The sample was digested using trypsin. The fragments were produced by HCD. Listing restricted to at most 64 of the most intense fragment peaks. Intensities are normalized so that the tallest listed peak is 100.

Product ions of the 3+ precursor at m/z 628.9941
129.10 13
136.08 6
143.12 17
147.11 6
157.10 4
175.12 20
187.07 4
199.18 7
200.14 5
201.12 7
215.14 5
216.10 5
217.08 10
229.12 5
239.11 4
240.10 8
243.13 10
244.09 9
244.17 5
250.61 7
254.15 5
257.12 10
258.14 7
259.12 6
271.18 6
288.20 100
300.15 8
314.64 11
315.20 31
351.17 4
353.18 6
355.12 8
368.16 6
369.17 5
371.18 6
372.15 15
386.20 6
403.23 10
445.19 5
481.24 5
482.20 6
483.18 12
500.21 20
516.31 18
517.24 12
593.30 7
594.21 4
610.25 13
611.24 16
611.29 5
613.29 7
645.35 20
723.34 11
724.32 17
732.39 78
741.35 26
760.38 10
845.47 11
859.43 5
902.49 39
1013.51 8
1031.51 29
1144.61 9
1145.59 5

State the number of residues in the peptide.
It has 16 residues.

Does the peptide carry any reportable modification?
The answer is no.

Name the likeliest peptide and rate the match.
QDQQQLLEGISELDIR [0.99]

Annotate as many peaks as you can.
175.12 = y1, 187.07 = internal-EG, 201.12 = internal-IS, 215.14 = internal-LE-CO, 216.10 = a2, 217.08 = internal-SE, 229.12 = internal-LD, 243.13 = internal-LE, 244.09 = b2, 257.12 = internal-QQ, 258.14 = internal-GIS, 271.18 = y2-NH3, 288.20 = y2, 300.15 = internal-LEG, 355.12 = b3-NH3, 372.15 = b3, 386.20 = y3-NH3, 403.23 = y3, 445.19 = internal-SELD, 482.20 = b4-H2O, 483.18 = b4-NH3, 500.21 = b4, 516.31 = y4, 610.25 = b5-H2O, 611.24 = b5-NH3, 645.35 = y5, 723.34 = b6-H2O, 724.32 = b6-NH3, 732.39 = y6, 741.35 = b6, 845.47 = y7, 902.49 = y8, 1013.51 = y9-H2O, 1144.61 = y10